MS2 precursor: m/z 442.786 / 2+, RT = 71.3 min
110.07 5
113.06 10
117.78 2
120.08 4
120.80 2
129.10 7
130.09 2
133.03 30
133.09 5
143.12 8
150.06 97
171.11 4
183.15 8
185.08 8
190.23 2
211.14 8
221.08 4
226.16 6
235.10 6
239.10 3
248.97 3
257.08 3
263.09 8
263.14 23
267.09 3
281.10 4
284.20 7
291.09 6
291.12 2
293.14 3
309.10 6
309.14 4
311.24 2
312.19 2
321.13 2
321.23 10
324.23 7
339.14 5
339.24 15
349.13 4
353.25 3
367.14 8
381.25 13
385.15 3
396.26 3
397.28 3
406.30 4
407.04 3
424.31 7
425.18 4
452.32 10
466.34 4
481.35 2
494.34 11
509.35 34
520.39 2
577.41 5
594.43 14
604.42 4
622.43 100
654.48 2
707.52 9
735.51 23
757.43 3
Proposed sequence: KPIIGILM [99%]
PTMs: none
Molecular formula: C42H77N9O9S
Calculated monoisotopic mass: 883.5565 Da
Bonds covered: 6 of 7
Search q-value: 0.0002
Peak assignments:
110.07 5 none
113.06 10 none
117.78 2 none
120.08 4 none
120.80 2 none
129.10 7 none
130.09 2 none
133.03 30 none
133.09 5 none
143.12 8 internal-IG-CO
150.06 97 y1
171.11 4 internal-IG
183.15 8 internal-PI-CO
185.08 8 none
190.23 2 none
211.14 8 internal-PI
221.08 4 none
226.16 6 b2
235.10 6 none
239.10 3 none
248.97 3 none
257.08 3 none
263.09 8 none
263.14 23 y2
267.09 3 none
281.10 4 none
284.20 7 internal-IIG
291.09 6 none
291.12 2 none
293.14 3 none
309.10 6 none
309.14 4 none
311.24 2 a3
312.19 2 none
321.13 2 none
321.23 10 b3-H2O
324.23 7 internal-PII
339.14 5 none
339.24 15 b3
349.13 4 none
353.25 3 none
367.14 8 none
381.25 13 internal-PIIG
385.15 3 none
396.26 3 none
397.28 3 internal-IIGI
406.30 4 none
407.04 3 none
424.31 7 none
425.18 4 none
452.32 10 b4
466.34 4 none
481.35 2 none
494.34 11 internal-PIIGI
509.35 34 b5
520.39 2 none
577.41 5 none
594.43 14 a6
604.42 4 b6-H2O
622.43 100 b6
654.48 2 none
707.52 9 a7
735.51 23 b7
757.43 3 none

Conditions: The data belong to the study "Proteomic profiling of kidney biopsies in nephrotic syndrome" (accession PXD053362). Species of origin: Homo sapiens. Conditions of this sample: material: laser-microdissected kidney biopsy tissue (FFPE); clinical group: idiopathic nephrotic syndrome. Enzymatic digestion was performed using trypsin. Fragmentation by HCD; spectra measured on Orbitrap Exploris 480.